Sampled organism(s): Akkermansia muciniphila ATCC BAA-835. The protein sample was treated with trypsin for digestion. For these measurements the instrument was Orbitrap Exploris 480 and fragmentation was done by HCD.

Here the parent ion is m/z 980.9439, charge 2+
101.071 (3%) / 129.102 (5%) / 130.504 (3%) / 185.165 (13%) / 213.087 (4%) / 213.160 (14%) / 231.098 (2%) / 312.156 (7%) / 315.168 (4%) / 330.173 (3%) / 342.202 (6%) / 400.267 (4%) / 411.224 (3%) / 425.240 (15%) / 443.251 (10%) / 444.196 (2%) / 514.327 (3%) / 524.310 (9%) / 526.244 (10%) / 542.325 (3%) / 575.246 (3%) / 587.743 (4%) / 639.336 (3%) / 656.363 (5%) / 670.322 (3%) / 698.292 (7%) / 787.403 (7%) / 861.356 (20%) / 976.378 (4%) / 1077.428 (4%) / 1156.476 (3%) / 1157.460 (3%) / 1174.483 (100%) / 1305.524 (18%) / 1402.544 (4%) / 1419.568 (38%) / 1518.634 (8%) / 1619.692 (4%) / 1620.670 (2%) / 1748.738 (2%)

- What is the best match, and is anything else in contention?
  LVETVNMPTDYGDFTCR
Reliability: 0.99

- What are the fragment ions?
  [(185.165, "a2"), (213.087, "ET-H2O internal"), (213.160, "b2"), (231.098, "ET internal"), (315.168, "TVN internal"), (342.202, "b3"), (425.240, "b4-H2O"), (443.251, "b4"), (524.310, "b5-H2O"), (526.244, "y4"), (587.743, "y10++"), (639.336, "b6-NH3"), (656.363, "b6"), (698.292, "y6"), (787.403, "b7"), (861.356, "y7"), (976.378, "y8"), (1077.428, "y9"), (1156.476, "y10-H2O"), (1157.460, "y10-NH3"), (1174.483, "y10"), (1305.524, "y11"), (1402.544, "y12-NH3"), (1419.568, "y12"), (1518.634, "y13"), (1619.692, "y14"), (1748.738, "y15")]

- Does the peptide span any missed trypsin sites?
  None were missed.

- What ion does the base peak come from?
  The ion at m/z 1174.483 is y10, corresponding to the last 10 residues (PTDYGDFTCR), charge 1+.

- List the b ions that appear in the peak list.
  b2, b3, b4, b6 and b7.